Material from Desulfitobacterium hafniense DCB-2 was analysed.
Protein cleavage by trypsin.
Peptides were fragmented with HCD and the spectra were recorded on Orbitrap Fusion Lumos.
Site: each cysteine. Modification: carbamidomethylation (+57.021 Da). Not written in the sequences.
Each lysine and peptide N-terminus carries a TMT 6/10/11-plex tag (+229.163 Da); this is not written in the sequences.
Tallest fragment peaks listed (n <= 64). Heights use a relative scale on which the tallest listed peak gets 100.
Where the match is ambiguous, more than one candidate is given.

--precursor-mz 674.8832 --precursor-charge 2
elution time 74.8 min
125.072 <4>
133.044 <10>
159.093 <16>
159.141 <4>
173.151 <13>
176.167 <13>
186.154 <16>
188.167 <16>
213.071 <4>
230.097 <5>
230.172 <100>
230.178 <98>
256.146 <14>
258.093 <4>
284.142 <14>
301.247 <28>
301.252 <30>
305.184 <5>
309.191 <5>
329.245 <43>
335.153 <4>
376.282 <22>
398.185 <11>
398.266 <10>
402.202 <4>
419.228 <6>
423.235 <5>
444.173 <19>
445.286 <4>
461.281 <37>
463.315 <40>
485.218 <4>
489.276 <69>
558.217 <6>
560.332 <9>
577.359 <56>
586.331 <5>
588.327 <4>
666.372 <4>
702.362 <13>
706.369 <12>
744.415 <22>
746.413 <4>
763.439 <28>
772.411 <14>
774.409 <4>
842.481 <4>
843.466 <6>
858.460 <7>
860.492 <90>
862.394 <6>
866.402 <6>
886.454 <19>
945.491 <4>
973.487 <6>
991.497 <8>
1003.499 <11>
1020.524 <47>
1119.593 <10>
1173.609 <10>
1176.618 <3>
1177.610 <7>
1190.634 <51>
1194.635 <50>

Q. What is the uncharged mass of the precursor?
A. (m/z − 1.00728) × 2 = 1347.752 Da.

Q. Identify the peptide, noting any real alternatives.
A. VCPWNSK (confident, 99%)

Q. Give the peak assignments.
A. 133.044: immonium C(cam), 159.093: immonium W, 230.097: internal-CP-CO, 230.172: intact tag, 256.146: internal-PW-CO, 258.093: internal-CP, 284.142: internal-PW, 301.247: a_1, 329.245: b_1, 376.282: y_1, 398.185: internal-PWN, 444.173: internal-CPW, 461.281: a_2, 463.315: y_2, 485.218: internal-PWNS, 489.276: b_2, 558.217: internal-CPWN, 560.332: y_3-NH3, 577.359: y_3, 586.331: b_3, 666.372: parent-NH3++, 744.415: a_4, 746.413: y_4-NH3, 763.439: y_4, 772.411: b_4, 842.481: y_5-H2O, 843.466: y_5-NH3, 858.460: a_5, 860.492: y_5, 886.454: b_5, 945.491: a_6, 973.487: b_6, 1003.499: y_6-NH3, 1020.524: y_6

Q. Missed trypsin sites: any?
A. The peptide contains none.

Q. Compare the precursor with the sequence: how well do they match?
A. The computed m/z is 674.8760; the error is therefore +10.6 ppm.

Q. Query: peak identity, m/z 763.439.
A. What appears at m/z 763.439 is y_4, namely the last 4 residues (WNSK), charge 1+.

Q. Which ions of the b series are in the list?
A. b1, b2, b3, b4, b5 and b6.